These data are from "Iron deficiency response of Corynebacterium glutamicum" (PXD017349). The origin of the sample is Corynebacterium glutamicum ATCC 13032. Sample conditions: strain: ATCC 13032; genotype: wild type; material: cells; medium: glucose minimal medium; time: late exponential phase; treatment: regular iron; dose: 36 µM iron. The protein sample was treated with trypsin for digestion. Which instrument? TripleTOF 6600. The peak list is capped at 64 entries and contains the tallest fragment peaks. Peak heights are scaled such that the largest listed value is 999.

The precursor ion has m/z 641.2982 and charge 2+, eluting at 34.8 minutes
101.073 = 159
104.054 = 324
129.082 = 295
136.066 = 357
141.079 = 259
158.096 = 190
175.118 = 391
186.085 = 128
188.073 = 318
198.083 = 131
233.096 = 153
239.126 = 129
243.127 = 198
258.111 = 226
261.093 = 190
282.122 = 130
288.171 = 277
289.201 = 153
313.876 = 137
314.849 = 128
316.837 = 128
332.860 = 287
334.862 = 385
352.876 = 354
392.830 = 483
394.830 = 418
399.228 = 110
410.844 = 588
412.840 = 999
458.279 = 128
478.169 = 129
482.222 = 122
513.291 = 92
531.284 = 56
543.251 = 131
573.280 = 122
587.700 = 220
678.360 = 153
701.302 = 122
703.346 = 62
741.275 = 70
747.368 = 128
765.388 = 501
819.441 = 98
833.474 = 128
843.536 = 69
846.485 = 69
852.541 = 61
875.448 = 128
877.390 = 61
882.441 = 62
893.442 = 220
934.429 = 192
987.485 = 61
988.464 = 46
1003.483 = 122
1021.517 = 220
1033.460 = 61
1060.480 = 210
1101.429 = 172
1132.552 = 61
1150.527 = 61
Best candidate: MEQQSFNELR
How sure: near certain, 99%
Molecular formula: C53H84N16O19S; Monoisotopic mass: 1280.5819 Da; Explained intensity: 23%; Backbone bonds with an ion: 7 of 9; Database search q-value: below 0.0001; Organism: Corynebacterium glutamicum; Precursor neutral mass: 1280.582 Da
Fragment assignments: 104.054 is immonium M, 175.118 is y1, 233.096 is a2, 261.093 is b2, 399.228 is y3-18, 531.284 is y4, 678.360 is y5, 747.368 is y6-18, 765.388 is y6, 875.448 is y7-18, 893.442 is y7, 1003.483 is y8-18, 1021.517 is y8, 1132.552 is y9-18, 1150.527 is y9